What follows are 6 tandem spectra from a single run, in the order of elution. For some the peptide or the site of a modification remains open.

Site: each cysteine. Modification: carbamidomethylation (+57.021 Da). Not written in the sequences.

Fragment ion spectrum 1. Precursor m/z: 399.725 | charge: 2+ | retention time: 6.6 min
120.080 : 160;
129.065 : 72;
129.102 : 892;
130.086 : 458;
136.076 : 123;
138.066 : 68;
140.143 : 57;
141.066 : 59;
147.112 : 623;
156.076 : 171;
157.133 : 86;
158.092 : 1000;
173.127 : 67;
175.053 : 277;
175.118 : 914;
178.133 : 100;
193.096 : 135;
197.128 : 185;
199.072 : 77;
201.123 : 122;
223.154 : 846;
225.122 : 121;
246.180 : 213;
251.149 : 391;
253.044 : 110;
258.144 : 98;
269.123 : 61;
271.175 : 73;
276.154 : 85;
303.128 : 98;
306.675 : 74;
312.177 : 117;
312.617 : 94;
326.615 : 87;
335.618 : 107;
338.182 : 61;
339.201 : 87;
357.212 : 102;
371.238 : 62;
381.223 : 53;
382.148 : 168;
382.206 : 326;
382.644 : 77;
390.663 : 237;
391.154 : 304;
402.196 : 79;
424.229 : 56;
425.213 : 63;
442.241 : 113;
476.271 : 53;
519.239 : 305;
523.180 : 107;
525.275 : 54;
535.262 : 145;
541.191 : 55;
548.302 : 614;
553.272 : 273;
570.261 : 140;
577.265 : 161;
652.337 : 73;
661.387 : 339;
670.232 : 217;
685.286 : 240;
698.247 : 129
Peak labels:
mz,ion
129.102,y1-H2O
223.154,a2
147.112,y1
548.302,y5
130.086,y1-NH3
251.149,b2
661.387,y6
553.272,b5
246.180,y2
535.262,b5-H2O
357.212,y3-NH3
303.128,internal-SSQ
402.196,internal-SSQV
652.337,b6
425.213,b4
338.182,b3
525.275,a5
Candidate sequences:
1. HISSQVK	0.99
Molecular formula: C34H59N11O11
Calculated mass: 797.4396 Da
Bonds covered: 6 of 6
Observed mass: 797.435 Da
Termini: one end was not made by the enzyme

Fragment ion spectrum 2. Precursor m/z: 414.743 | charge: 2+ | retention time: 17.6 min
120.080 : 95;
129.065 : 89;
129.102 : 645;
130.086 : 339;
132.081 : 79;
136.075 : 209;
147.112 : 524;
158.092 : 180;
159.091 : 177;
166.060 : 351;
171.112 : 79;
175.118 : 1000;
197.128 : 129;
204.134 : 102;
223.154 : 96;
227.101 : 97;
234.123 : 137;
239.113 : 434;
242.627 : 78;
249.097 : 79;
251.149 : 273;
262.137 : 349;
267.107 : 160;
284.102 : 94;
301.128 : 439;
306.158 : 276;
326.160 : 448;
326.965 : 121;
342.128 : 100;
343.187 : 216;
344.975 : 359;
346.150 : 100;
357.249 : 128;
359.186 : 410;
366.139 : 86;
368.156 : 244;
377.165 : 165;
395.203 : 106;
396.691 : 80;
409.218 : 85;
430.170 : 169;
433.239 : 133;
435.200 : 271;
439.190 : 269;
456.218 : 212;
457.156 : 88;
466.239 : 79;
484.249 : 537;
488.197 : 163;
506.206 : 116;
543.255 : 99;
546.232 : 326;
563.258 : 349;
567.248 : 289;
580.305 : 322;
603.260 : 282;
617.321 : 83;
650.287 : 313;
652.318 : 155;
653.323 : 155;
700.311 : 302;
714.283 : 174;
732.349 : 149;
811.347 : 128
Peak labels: none made
Candidate sequences: unidentified
Observed mass: 827.471 Da

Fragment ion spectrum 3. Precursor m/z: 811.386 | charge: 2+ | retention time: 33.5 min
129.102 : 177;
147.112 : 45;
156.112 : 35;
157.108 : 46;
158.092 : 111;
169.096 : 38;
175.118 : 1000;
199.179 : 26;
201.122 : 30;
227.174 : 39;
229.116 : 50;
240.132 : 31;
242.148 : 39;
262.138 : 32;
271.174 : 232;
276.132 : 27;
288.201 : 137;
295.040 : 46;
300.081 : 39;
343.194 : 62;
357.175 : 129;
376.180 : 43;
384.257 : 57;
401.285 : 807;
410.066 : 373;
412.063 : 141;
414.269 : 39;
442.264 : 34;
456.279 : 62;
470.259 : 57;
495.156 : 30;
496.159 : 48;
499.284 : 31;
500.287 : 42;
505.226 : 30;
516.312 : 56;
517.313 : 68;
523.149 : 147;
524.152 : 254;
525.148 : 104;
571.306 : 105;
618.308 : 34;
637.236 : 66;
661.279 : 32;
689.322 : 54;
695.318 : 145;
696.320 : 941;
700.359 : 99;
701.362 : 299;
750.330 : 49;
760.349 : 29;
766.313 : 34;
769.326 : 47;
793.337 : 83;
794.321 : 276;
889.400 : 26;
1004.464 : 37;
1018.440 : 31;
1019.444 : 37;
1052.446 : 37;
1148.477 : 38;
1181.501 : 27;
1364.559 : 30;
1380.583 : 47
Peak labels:
mz,ion
129.102,y1-H2O
1380.583,y12
147.112,y1
376.180,y3
1004.464,b9
1052.446,y9
618.308,y5
262.138,y2
505.226,y4
1181.501,y10
Candidate sequences:
1. KLAQESTMDIENDK	0.90
Molecular formula: C66H112N18O27S
Calculated mass: 1620.7665 Da
Bonds covered: 8 of 13
Observed mass: 1620.757 Da
Termini: one end was not made by the enzyme

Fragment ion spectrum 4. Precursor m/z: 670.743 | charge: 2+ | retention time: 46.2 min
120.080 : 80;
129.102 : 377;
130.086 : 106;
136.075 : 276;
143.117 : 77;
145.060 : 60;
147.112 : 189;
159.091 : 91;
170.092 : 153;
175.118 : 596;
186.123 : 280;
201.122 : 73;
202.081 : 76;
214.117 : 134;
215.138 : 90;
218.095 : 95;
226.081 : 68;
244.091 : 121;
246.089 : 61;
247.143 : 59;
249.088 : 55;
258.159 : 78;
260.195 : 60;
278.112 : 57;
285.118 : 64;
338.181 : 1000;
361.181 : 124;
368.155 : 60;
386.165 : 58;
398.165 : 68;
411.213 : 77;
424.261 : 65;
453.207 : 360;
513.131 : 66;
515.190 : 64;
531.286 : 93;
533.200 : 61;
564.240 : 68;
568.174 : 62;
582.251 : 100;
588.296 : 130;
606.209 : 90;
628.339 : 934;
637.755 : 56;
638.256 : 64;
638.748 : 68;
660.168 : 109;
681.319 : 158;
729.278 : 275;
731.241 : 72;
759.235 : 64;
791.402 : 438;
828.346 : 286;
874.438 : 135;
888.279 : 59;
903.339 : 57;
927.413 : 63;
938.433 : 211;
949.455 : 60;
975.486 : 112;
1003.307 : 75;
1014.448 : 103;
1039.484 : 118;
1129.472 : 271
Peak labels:
mz,ion
338.181,y2
175.118,y1
453.207,y3
828.346,y6
136.075,Y immonium
681.319,y5
660.168,b5
582.251,y4
218.095,a2
1003.307,b8
731.241,a6
638.748,precursor-CH4SO 2+
564.240,y4-H2O
513.131,b4
759.235,b6
246.089,b2
888.279,b7
903.339,y7-CH4SO
Candidate sequences:
1. NMQDM[+15.9949]VEDYR with an aluminium ion in place of three protons (+23.958 Da); the site is not settled	0.90
Observed mass: 1339.471 Da

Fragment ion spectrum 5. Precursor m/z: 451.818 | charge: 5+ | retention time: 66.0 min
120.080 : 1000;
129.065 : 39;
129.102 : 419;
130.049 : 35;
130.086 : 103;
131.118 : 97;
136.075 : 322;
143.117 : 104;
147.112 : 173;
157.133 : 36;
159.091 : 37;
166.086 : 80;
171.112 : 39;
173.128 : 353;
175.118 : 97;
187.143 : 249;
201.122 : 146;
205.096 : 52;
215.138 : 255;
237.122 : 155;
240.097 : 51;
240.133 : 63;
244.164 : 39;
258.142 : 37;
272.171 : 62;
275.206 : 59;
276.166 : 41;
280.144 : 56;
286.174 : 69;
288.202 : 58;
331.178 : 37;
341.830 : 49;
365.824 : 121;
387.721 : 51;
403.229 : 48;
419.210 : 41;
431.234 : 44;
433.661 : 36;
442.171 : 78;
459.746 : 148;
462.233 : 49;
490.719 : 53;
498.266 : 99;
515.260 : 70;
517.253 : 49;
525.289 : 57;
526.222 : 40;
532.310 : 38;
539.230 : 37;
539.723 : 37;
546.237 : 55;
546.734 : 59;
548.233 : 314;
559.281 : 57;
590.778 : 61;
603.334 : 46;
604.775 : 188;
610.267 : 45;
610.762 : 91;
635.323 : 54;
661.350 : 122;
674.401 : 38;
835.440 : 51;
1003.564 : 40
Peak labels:
mz,ion
129.102,y1-H2O
548.233,b9 2+
604.775,b10 2+
147.112,y1
459.746,y8 2+
661.350,y5
130.086,y1-NH3
515.260,y9-H2O 2+
275.206,y2
490.719,b8 2+
387.721,y6 2+
431.234,y7 2+
532.310,y4
539.723,b9-NH3 2+
258.142,y4-NH3 2+
539.230,b9-H2O 2+
331.178,y5 2+
Candidate sequences:
1. TKLEQQVDDLEGSLEQEKK and a calcium ion in place of two protons (+37.947 Da), position not fixed by the fragments	0.90
Observed mass: 2254.054 Da

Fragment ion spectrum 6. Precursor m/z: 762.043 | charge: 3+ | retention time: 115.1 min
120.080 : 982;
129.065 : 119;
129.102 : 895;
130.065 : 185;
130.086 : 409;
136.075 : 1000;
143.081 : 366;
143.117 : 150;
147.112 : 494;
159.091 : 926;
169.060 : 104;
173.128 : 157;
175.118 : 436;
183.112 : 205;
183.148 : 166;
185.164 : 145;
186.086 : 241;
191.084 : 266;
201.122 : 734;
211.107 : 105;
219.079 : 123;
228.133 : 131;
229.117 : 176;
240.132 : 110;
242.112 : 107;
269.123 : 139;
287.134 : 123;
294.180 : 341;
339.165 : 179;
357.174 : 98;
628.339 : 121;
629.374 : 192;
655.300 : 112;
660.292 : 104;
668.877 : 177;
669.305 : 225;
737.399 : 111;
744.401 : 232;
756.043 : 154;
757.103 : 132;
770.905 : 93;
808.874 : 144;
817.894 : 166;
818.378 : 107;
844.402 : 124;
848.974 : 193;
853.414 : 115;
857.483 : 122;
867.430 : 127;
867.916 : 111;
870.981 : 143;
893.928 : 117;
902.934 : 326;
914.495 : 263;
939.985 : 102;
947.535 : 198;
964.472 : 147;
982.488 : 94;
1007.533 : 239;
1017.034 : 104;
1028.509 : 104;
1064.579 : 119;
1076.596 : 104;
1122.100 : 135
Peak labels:
mz,ion
120.080,F immonium
159.091,W immonium
129.102,y1-H2O
201.122,a2
147.112,y1
130.086,y1-NH3
294.180,y2
947.535,y8
339.165,b3-H2O
229.117,b2
756.043,precursor-H2O 3+
964.472,y17 2+
737.399,y6
211.107,b2-H2O
1076.596,y9
1028.509,y18 2+
357.174,b3
Candidate sequences:
1. EVQLQTTIEGAEPISVAWFK and a potassium ion in place of a proton (+37.956 Da), position not fixed by the fragments	0.40
Observed mass: 2283.107 Da

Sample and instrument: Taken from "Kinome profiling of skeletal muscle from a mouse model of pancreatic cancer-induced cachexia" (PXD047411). Origin (species): Mus musculus. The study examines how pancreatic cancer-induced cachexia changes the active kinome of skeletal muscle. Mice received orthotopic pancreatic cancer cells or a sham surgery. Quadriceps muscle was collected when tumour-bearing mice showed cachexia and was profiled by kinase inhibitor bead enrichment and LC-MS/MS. Enzyme used for proteolysis: trypsin. Recorded with HCD fragmentation (instrument: Q Exactive HF).